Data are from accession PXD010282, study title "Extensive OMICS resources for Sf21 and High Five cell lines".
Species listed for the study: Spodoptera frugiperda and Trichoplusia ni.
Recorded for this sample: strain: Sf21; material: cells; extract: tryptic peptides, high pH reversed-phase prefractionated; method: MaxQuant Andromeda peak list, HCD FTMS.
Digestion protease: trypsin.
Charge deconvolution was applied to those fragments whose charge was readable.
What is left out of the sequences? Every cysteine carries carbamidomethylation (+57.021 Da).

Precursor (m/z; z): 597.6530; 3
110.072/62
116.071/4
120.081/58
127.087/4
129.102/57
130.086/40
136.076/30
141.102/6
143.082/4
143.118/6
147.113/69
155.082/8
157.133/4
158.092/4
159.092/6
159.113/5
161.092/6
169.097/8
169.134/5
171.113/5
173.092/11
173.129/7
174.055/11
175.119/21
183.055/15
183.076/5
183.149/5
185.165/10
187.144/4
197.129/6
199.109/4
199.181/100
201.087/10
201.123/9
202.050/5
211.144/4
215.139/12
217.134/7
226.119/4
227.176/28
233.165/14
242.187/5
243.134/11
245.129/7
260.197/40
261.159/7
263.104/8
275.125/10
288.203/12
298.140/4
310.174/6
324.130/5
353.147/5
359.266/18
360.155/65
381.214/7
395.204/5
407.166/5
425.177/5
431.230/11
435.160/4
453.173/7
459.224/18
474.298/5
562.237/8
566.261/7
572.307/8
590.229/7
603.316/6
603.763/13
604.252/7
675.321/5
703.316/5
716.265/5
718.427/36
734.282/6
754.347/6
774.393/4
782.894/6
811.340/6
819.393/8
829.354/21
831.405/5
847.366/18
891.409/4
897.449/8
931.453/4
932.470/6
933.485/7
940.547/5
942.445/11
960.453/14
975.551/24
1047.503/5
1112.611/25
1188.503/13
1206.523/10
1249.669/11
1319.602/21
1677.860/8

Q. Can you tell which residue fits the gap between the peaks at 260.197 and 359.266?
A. The interval measures 99.069 and matches valine (V), residue mass 99.068.

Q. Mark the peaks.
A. 147.113 -> y1 +K, 260.197 -> y2 +L, 359.266 -> y3 +V, 975.551 -> y9, 1112.611 -> y10 +H, 1249.669 -> y11 +H, 782.894 -> y14²⁺ +EAD, 1677.860 -> y15 +L, 227.176 -> b2 +IL, 960.453 -> b9, 129.102 -> y1-H2O, 130.086 -> y1-NH3, 242.187 -> y2-H2O, 942.445 -> b9-H2O, 199.181 -> a2, 173.092 -> int. EA-CO, 173.129 -> int. SI-CO, 183.076 -> int. EA-H2O, 183.149 -> int. IP-CO, 201.087 -> int. EA, 201.123 -> int. SI, 211.144 -> int. IP, 215.139 -> int. LE-CO, 217.134 -> int. PF-CO, 243.134 -> int. LE, 245.129 -> int. PF, 263.104 -> int. FD, 275.125 -> int. HH, 324.130 -> int. ADH, 360.155 -> int. PFD, 395.204 -> int. HGSI, 453.173 -> int. EADH, 459.224 -> int. PFDV, 572.307 -> int. PFDVL, 110.072 -> imm. H, 120.081 -> imm. F

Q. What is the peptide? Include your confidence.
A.
1) ILEADHHGSIPFDVLK [99%]

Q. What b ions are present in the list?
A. b2 and b9.

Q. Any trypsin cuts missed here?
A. The peptide contains none.

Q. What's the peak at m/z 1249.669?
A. You are looking at y11 at m/z 1249.669, which corresponds to the last 11 residues (HHGSIPFDVLK), charge 1+.